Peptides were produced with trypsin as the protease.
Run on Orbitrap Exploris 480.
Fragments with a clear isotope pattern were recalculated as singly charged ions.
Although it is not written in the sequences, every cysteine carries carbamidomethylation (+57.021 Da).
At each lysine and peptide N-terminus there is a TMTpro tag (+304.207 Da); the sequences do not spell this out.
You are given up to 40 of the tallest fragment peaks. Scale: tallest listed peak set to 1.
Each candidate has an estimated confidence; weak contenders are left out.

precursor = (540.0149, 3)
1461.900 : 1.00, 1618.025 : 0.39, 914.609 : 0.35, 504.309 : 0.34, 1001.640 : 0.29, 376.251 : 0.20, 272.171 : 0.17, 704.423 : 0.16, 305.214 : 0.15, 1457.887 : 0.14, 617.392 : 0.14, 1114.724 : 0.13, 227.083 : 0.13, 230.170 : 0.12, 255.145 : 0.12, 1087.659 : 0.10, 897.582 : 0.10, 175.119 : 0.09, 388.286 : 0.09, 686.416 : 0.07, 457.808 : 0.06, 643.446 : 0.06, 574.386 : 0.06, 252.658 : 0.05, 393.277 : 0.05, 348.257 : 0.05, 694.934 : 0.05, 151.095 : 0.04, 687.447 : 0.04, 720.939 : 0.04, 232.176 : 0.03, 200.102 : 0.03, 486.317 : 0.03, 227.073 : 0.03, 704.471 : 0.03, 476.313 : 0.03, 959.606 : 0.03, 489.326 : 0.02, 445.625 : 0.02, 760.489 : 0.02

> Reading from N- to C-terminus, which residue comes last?
Arginine, symbol R.

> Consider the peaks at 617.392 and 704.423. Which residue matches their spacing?
They sit 87.031 apart, and that matches serine (S) (residue mass 87.032).

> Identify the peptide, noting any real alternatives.
* AQLSPLKPR (confidence 0.99)

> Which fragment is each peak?
175.119 = y1; 255.145 = y2-NH3; 272.171 = y2; 305.214 = whole tag; 348.257 = a1; 376.251 = b1; 457.808 = y5++; 476.313 = a2; 504.309 = b2; 617.392 = b3; 643.446 = internal PLK; 686.416 = b4-H2O; 687.447 = y3-NH3; 704.423 = b4; 704.471 = y3; 897.582 = y5-NH3; 914.609 = y5; 1001.640 = y6; 1114.724 = y7; 1618.025 = prec

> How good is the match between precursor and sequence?
By calculation the m/z is 540.0147, which means an error of +0.3 ppm.

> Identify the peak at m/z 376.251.
At m/z 376.251 the ion is b1, which denotes the first residue (A), charge 1+.

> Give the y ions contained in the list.
y1, y2, y3, y5, y6 and y7.